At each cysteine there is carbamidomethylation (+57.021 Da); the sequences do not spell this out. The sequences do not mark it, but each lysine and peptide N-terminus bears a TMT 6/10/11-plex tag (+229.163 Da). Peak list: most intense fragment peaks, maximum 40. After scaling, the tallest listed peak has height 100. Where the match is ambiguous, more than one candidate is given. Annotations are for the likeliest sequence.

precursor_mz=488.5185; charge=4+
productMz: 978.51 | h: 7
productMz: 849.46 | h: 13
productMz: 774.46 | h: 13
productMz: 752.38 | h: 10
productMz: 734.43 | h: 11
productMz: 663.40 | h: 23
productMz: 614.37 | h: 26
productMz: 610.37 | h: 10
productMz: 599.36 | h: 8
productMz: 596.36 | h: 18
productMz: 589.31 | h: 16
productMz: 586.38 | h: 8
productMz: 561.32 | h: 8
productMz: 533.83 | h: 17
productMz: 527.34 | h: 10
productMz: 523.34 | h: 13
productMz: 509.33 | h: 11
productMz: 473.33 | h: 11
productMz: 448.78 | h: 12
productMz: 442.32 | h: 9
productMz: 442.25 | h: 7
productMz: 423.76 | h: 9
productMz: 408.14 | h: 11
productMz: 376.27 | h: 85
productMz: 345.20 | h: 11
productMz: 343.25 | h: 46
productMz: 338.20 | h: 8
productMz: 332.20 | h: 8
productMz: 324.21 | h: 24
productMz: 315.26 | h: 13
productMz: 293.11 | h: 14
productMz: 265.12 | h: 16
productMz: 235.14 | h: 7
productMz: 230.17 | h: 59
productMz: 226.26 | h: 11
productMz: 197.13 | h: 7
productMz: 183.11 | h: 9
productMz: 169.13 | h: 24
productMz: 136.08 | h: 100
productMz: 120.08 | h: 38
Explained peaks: 136.08 imm. Y, 376.27 y1, 230.17 intact tag, 343.25 b1, 120.08 imm. F, 614.37 b4, 169.13 PV-CO internal, 663.40 y4, 596.36 b4-H2O, 265.12 YE-CO internal, 293.11 YE internal, 315.26 a1, 849.46 y6, 523.34 y2, 509.33 b3-H2O, 734.43 y5, 408.14 YED internal, 527.34 b3, 586.38 a4, 332.20 y4^2, 197.13 PV internal, 978.51 y7
Top candidate: LPSSPVYEDAAS(-h2o)FK
Probability correct: 0.50
Neutral mass: 1950.045 Da

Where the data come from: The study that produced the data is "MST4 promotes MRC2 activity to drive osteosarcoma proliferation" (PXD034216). The material is from Homo sapiens. Enzyme: trypsin. The peptide ions were fragmented by HCD; the mass spectrometer was Orbitrap Fusion.